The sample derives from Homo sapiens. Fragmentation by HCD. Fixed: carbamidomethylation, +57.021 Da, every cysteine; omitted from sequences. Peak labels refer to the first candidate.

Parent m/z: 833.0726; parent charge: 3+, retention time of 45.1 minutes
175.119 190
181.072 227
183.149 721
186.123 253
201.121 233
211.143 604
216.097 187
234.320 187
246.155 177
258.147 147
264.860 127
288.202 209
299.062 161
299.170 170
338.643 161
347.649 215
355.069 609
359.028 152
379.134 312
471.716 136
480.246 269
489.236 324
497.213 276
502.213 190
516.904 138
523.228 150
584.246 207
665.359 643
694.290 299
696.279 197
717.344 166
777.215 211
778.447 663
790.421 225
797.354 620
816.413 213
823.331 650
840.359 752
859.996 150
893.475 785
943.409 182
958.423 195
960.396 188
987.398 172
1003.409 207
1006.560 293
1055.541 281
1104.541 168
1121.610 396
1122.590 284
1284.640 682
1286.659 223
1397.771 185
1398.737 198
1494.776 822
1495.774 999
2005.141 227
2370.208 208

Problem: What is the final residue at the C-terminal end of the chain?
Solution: Lysine (K).

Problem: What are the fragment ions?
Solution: b1 181.072; PL-CO internal 183.149; GK internal 186.123; PL internal 211.143; SQ internal 216.097; y2-H2O 258.147; b6-H2O++ 347.649; b3-NH3 379.134; y4 480.246; PLYD internal 489.236; b4 497.213; b8++ 502.213; b5 584.246; y6 665.359; b6-H2O 694.290; PLYDLD internal 717.344; y7 778.447; b7-NH3 823.331; b7 840.359; y8 893.475; b8 1003.409; y9 1006.560; y10-NH3 1104.541; y11 1284.640; y13 1494.776; y13 13C 1495.774

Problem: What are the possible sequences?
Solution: (+43.01)-HSQTSQQYPLYDLDLGKFGEK, probability 99%

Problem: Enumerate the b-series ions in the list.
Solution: b1, b4, b5, b7 and b8.

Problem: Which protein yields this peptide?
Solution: Desmoplakin (DSP, P15924), residues 839 to 859.